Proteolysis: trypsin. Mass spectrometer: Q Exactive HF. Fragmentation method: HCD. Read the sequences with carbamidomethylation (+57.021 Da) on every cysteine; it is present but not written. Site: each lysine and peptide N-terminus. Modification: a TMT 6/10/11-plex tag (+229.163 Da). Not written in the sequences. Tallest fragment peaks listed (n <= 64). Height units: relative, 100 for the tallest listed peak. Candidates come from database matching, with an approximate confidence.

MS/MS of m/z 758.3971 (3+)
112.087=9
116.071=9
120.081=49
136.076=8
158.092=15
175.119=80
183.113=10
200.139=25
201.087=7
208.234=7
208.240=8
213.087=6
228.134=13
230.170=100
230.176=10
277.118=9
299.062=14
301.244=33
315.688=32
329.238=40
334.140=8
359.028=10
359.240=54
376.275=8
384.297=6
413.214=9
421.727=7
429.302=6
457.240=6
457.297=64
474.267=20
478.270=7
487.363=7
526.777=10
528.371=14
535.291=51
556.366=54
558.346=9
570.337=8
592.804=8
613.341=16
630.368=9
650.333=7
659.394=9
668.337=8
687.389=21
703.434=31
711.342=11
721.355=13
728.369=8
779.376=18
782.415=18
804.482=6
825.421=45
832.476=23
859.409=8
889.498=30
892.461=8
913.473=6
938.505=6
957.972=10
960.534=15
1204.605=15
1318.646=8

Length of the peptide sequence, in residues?
Length: 18 residues.

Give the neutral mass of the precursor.
2272.169 Da, i.e. (m/z − 1.00728) × 3.

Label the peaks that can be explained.
230.17 [cleaved tag], 175.12 [y(1)], 457.30 [b(2)], 556.37 [b(3)], 359.24 [y(3)], 535.29 [y(9)(2+)], 120.08 [immonium F], 825.42 [y(7)-17], 329.24 [b(1)], 301.24 [a(1)], 315.69 [y(5)(2+)], 703.43 [b(4)], 889.50 [b(6)], 200.14 [int QV-28], 832.48 [b(5)], 474.27 [y(4)], 613.34 [y(5)-17], 158.09 [y(1)-17], 960.53 [b(7)], 1204.61 [b(9)], 528.37 [a(3)], 228.13 [int QV], 721.36 [y(13)(2+)], 957.97 [b(15)(2+)], 526.78 [y(9)-17(2+)], 277.12 [int FE], 112.09 [immonium R-17], 413.21 [y(7)-17(2+)], 630.37 [y(5)], 334.14 [int FEG], 592.80 [y(10)(2+)], 1318.65 [b(10)], 668.34 [int PDRDAL], 859.41 [y(15)(2+)], 728.37 [y(6)-17], 421.73 [y(7)(2+)], 478.27 [y(8)(2+)], 201.09 [int AE], 804.48 [a(5)], 213.09 [int PD], 457.24 [y(4)-17], 429.30 [a(2)], 938.51 [y(8)-17]

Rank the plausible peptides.
VQVFEGAEDNLPDRDALR, 0.99

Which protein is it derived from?
Glycerate kinase (GLYCTK, Q8IVS8), residues 136 to 153.

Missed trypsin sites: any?
1 missed: after R14.

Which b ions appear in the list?
b1, b2, b3, b4, b5, b6, b7, b9, b10 and b15.

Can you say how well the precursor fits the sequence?
The mass error is +1.9 ppm, as the calculated m/z is 758.3956.